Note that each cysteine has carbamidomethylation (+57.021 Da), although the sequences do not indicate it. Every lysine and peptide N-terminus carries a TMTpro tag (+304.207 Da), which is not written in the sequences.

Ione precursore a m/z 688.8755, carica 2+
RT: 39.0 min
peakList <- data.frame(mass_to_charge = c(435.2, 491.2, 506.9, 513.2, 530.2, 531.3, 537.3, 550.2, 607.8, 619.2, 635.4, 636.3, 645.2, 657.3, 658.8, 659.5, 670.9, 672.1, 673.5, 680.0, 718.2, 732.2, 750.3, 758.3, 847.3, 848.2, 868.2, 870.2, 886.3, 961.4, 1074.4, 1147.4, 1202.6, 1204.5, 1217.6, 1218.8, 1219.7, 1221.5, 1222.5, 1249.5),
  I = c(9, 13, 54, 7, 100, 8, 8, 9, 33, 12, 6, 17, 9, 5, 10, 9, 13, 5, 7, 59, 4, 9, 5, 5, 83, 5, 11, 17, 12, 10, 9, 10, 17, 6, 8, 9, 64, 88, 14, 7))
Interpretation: GEQIDNLQR - confident, 99%
PTMs: only the fixed ones
Chemical formula: C51[13C]7H98N16[15N]2O20
Error: -1.2 ppm
Observed mass: 1375.736 Da
Cleavage: one end was not made by the enzyme
Residues the ladder does not order: G1-E2
What each peak is: 491.2 (b2), 513.2 (y4-NH3), 530.2 (y4), 531.3 (y4 iso1), 619.2 (b3), 645.2 (y5), 680.0 (prec-H2O(2+)), 732.2 (b4), 758.3 (y6), 847.3 (b5), 848.2 (b5 iso1), 886.3 (y7), 961.4 (b6), 1074.4 (b7), 1202.6 (b8)

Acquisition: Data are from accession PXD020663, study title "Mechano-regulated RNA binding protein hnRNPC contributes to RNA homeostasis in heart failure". Source species: Homo sapiens. The proteins underwent trypsin digestion. Recorded with CID fragmentation (instrument: Orbitrap Fusion Lumos). MS2 resolution: low (0.5 m/z tolerance).